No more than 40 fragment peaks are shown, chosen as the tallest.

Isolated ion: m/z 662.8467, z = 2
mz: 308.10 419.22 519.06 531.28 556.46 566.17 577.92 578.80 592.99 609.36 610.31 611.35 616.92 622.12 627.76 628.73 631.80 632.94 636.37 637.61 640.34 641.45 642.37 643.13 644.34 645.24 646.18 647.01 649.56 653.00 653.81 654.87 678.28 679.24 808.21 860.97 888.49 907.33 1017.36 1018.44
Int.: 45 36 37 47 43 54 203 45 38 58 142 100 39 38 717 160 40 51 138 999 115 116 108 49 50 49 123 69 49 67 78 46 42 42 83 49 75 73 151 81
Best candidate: [Carbamidomethyl]-IHEELDTVVGR (confidence 85%); something else (confidence 15%)
Molecular formula: C56H93N17O20
Error: +0.4 ppm
Share of listed intensity explained: 22%
Measured neutral mass: 1323.679 Da
Order not shown by the fragments: T7-R11
Interpreted peaks:
m/z 531.28: y5
m/z 646.18: y6 +D
m/z 888.49: y8 +EL
m/z 1017.36: y9 +E
m/z 577.92: y10++ +H
m/z 308.10: b2 +[Carbamidomethyl]-IH
m/z 566.17: b4 +EE
m/z 679.24: b5 +L
m/z 419.22: b3-H2O
m/z 653.81: parent-H2O++
m/z 647.01: y6 iso1
m/z 1018.44: y9 iso1

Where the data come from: Sample conditions: material: liver. The proteins underwent trypsin digestion. The data were collected using CID fragmentation. MS2 resolution: low (0.5 m/z tolerance).